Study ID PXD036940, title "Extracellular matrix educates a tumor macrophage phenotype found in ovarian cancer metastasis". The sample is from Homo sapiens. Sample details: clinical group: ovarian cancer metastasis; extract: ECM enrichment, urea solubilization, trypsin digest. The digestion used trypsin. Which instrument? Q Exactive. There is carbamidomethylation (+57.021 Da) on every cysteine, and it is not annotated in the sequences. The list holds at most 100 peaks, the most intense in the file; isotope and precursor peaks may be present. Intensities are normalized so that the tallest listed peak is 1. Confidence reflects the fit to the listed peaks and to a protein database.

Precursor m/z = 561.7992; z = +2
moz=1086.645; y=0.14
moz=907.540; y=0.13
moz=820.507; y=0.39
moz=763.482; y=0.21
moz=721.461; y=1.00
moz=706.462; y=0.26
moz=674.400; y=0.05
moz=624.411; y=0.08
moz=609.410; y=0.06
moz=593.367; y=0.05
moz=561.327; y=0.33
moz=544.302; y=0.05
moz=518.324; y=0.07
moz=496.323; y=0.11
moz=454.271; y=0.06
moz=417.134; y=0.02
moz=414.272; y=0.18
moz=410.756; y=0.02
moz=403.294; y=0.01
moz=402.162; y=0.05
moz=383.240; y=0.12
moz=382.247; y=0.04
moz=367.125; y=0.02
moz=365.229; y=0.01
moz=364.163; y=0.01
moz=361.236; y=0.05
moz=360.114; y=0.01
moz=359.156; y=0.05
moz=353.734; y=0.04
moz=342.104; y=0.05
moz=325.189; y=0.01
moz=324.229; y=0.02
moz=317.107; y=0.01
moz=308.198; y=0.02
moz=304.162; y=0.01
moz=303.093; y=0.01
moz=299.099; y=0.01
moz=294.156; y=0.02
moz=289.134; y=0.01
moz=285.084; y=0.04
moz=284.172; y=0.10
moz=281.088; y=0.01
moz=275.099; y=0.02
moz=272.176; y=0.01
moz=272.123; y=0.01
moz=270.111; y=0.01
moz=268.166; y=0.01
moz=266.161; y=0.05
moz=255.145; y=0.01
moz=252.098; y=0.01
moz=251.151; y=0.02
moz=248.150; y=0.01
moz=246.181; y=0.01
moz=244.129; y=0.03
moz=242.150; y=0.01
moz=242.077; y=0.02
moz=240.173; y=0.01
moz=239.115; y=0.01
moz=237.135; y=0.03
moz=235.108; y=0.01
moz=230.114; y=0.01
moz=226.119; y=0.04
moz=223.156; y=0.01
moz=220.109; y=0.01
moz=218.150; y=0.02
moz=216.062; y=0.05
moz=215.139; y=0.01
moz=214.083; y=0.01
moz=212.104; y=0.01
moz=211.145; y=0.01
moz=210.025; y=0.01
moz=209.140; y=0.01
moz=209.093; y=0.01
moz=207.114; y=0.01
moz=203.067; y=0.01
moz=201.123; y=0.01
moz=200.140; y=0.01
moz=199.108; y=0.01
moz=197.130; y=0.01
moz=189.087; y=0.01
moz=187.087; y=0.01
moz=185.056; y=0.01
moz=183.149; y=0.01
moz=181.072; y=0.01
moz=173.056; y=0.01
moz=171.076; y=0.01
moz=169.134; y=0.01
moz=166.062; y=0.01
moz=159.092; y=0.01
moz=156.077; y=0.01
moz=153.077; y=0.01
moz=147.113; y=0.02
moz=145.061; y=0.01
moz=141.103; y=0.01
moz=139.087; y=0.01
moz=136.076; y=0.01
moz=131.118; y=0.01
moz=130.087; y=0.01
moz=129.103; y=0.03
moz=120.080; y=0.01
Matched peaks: 147.113 (y1 +K); 284.172 (y2 +H); 383.240 (y3 +V); 496.323 (y4 +I); 609.410 (y5 +L); 706.462 (y6 +P); 353.734 (y6++); 763.482 (y7 +G); 382.247 (y7++); 820.507 (y8 +G); 410.756 (y8++); 907.540 (y9 +S); 454.271 (y9++); 216.062 (b2 +[Carbamyl]-GD); 303.093 (b3 +S); 360.114 (b4 +G); 417.134 (b5 +G); 129.103 (y1-H2O); 130.087 (y1-NH3); 266.161 (y2-H2O); 365.229 (y3-H2O); 285.084 (b3-H2O); 342.104 (b4-H2O); 275.099 (a3); 145.061 (internal-SG); 183.149 (internal-PL-CO); 185.056 (internal-DS-H2O); 203.067 (internal-DS); 209.140 (internal-VH-CO); 211.145 (internal-PL); 212.104 (internal-GGP); 237.135 (internal-VH); 268.166 (internal-GPL); 317.107 (internal-DSGG); 324.229 (internal-PLI); 325.189 (internal-GGPL)
Call: [Carbamyl]-GDSGGPLIVHK, 90%
Mods: carbamylation on the N-terminus; Theoretical neutral mass: 1121.5829 Da; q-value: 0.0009; Species: Homo sapiens; Neutral mass: 1121.584 Da; Order taken from the database: G1-D2